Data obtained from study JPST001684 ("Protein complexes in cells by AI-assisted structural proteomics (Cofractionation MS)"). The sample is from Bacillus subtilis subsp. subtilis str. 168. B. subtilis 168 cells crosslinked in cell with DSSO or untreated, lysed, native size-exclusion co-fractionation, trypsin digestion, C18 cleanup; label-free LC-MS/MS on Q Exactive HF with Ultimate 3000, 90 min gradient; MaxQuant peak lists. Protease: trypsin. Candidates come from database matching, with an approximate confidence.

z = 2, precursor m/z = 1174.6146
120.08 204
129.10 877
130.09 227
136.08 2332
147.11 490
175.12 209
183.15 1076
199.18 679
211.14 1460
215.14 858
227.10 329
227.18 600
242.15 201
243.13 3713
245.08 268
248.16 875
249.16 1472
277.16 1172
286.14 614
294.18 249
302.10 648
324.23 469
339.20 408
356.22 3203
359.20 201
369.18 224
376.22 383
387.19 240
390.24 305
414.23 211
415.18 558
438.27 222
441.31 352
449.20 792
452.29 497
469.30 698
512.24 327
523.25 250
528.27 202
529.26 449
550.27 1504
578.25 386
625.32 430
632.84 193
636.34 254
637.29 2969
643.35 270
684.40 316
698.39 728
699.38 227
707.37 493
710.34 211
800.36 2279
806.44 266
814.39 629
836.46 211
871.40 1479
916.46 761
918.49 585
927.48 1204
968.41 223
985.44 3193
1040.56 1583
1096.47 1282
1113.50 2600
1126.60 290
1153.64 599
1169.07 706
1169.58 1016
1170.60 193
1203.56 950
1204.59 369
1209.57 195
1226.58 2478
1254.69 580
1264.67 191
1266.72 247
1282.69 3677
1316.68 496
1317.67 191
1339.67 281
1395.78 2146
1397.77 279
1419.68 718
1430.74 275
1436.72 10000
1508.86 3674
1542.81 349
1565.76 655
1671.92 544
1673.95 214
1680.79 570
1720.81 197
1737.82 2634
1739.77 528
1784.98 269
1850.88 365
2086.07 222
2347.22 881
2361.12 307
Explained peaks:
imm Y	136.08
y1	175.12
b4	369.18
b5-NH3	449.20
b6	523.25
b7	636.34
b8	707.37
b9	806.44
y8	916.46
y14	1542.81
Possible peptides:
1. (-17.03)-QGVTPGLAVILIGDDPASHSYVR, very weak